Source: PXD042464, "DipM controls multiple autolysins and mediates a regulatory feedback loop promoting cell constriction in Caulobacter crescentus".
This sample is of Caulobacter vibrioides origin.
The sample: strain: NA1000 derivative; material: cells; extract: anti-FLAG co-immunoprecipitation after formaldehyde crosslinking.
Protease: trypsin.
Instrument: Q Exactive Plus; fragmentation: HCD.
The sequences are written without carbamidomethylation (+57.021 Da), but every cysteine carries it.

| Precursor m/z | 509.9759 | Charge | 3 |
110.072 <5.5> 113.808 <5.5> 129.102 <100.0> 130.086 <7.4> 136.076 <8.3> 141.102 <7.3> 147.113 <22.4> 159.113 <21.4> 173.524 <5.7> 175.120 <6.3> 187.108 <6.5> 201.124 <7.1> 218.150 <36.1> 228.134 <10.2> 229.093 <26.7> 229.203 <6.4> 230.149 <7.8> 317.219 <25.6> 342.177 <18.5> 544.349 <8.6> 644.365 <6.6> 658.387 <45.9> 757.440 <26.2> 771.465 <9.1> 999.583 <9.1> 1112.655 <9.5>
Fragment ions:
147.113 y1 +K
218.150 y2 +A
317.219 y3 +V
159.113 y3++
544.349 y5 +NL
658.387 y6 +N
771.465 y7 +L
999.583 y9 +DL
1112.655 y10 +L
187.108 b2 +VS
644.365 b6
757.440 b7 +L
129.102 y1-H2O
130.086 y1-NH3
201.124 y2-NH3
228.134 internal LN
229.093 internal NN
230.149 internal TK
342.177 internal LNN
Match: VSTKLDLLNNLVAK
P(correct): 99%
Other possibilities: none
Modifications: none
Backbone bonds with an ion: 10 of 13
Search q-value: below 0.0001
Neutral mass: 1526.906 Da
Order taken from the database: V1-S2, T3-K4, N10-L11